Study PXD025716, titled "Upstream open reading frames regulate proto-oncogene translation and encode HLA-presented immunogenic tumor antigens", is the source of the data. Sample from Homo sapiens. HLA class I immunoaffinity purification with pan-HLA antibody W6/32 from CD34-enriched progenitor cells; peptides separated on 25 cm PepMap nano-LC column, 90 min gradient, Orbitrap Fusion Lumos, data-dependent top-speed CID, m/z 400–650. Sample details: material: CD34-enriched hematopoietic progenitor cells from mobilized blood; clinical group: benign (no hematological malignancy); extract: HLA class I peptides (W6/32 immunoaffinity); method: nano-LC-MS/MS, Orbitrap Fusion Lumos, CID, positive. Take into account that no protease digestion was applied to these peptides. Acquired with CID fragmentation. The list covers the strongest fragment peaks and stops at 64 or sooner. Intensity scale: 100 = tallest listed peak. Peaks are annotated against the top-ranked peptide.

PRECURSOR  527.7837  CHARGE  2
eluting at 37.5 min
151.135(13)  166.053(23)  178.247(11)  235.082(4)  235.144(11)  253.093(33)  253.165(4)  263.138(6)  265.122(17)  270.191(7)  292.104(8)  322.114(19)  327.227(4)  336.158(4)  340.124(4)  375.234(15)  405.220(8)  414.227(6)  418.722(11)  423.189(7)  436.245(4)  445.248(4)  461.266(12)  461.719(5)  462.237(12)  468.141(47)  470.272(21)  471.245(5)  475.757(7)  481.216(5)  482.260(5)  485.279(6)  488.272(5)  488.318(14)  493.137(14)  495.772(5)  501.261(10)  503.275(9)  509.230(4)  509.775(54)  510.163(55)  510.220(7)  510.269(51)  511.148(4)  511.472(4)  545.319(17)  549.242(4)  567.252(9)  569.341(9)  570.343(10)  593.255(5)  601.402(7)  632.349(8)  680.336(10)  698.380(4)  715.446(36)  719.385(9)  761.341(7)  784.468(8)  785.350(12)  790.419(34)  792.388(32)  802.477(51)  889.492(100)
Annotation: [(375.23, "y3"), (488.32, "y4"), (601.40, "y5"), (715.45, "y6"), (802.48, "y7"), (470.27, "y8 2+"), (253.09, "b2"), (340.12, "b3"), (567.25, "b5"), (680.34, "b6"), (418.72, "b7 2+"), (462.24, "b8 2+"), (784.47, "y7-H2O"), (461.27, "y8-H2O 2+"), (235.08, "b2-H2O"), (322.11, "b3-H2O"), (549.24, "b5-H2O")]
Best hit: DHSNLIRSL
Probability correct: 99%
Mods: none; Formula: C44H75N15O15; Precursor error: -3.7 ppm; Share of listed intensity explained: 28%; Cleavages seen: 8 of 8; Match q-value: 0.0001; Protein match: BBSome complex member BBS2 (BBS2, Q9BXC9); Location: 616-624; Protein's organism: Homo sapiens
Probable co-eluting peptide: LRFQSSAVM[+15.9949], charge 2, m/z 527.77; its peaks: y1 166.05, y2 265.12, b2 270.19, y3 336.16, y4 423.19, y5 510.22, b4 545.32, b5 632.35, b6 719.39, y7 785.35, b7 790.42, b8 889.49